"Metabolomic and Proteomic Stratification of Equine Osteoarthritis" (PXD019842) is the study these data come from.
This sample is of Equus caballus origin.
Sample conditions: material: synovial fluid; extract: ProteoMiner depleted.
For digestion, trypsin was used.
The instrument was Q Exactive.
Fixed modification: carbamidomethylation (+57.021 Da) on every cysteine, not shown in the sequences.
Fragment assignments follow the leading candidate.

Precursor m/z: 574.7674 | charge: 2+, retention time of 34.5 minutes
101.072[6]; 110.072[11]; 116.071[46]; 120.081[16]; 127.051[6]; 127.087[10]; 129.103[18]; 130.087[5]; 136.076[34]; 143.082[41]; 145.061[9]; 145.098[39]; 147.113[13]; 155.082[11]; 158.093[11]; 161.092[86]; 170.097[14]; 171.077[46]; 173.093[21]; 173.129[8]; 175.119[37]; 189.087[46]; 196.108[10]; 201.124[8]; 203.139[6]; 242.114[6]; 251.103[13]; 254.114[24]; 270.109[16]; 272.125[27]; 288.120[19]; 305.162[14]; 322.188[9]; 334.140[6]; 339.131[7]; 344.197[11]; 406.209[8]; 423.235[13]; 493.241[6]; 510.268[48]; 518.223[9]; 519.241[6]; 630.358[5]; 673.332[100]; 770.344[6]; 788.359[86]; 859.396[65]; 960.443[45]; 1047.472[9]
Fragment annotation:
y5 673.332
y6 788.359
a2 161.092
y7 859.396
y4 510.268
b2-H2O 171.077
b2 189.087
y8 960.443
TA-CO internal 145.098
y1 175.119
imm Y 136.076
b3-H2O 272.125
TA internal 173.093
TAD internal 288.120
TAD-H2O internal 270.109
imm F 120.081
y2-NH3 305.162
YS internal 251.103
y3 423.235
y1-NH3 158.093
TA-H2O internal 155.082
y2 322.188
y9 1047.472
y3-NH3 406.209
y6-H2O 770.344
y4-NH3 493.241
Top hit: TSTADYSTFR (confidence 0.99)
Modifications: none
Molecular formula: C49H73N13O19
Error: +4.9 ppm
Matched intensity: 75%
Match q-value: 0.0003
Species: Equus caballus
Order taken from the database: none